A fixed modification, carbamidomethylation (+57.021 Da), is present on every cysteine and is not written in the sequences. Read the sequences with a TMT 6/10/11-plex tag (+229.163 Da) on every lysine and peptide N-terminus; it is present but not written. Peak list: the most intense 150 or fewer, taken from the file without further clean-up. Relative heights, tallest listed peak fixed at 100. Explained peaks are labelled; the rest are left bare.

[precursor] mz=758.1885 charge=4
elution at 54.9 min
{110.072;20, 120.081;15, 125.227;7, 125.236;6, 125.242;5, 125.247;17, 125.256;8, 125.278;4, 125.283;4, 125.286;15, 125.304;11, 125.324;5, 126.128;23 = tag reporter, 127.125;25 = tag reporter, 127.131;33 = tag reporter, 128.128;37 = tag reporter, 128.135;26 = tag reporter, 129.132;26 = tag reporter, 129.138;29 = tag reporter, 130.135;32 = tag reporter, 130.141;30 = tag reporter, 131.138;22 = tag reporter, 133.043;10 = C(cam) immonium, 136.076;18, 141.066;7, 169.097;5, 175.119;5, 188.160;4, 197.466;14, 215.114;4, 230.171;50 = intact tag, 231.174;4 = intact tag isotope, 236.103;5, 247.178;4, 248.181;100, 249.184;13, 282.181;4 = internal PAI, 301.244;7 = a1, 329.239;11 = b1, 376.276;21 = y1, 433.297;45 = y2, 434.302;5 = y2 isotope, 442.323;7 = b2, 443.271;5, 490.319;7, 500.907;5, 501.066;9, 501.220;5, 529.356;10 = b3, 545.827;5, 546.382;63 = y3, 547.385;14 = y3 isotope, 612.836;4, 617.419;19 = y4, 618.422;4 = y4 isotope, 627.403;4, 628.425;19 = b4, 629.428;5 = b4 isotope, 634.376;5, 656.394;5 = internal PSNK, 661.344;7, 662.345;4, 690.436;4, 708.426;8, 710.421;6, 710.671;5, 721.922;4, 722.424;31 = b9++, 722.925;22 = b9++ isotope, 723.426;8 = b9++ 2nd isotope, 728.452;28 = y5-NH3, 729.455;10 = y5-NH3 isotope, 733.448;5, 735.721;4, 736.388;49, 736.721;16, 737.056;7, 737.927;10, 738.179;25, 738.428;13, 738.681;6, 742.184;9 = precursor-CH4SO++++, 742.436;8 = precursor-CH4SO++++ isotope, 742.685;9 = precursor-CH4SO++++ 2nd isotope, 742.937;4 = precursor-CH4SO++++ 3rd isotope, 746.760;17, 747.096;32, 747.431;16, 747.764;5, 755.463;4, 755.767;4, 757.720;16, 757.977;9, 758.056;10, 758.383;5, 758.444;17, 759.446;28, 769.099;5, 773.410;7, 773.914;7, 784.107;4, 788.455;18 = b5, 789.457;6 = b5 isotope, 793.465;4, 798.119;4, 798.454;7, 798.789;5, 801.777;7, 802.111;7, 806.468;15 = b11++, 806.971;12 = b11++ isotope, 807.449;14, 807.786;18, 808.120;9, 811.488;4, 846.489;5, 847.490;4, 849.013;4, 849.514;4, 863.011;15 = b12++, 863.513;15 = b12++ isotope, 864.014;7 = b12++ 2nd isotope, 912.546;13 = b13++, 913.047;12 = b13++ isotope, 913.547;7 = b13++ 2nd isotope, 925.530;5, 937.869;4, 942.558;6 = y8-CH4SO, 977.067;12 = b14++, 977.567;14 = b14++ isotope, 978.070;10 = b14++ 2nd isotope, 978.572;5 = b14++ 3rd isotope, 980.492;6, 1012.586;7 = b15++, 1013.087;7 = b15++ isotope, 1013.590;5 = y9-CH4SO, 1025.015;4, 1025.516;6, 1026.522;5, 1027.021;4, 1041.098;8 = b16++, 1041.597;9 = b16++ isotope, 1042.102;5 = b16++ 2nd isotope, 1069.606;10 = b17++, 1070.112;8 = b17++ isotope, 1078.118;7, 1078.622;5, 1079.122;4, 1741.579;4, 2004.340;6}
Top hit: VLSVCPSNKPAIVEAGGM(+15.99)QALGK (confidence 0.90)
Modified residues: oxidation on M18 | Monoisotopic mass: 3028.7022 Da | Mass error: +7.5 ppm | Intensity explained: 52% | Bond coverage: 17 of 22 | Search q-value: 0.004 | Observed mass: 3028.725 Da | Order taken from the database: P6-K9, P10-A11, M18-Q19

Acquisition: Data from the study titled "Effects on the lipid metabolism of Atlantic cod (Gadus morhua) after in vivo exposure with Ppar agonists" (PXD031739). The sample comes from Gadus morhua. Conditions of this sample: material: liver. Digest: trypsin. Fragmentation: HCD; instrument: Q Exactive.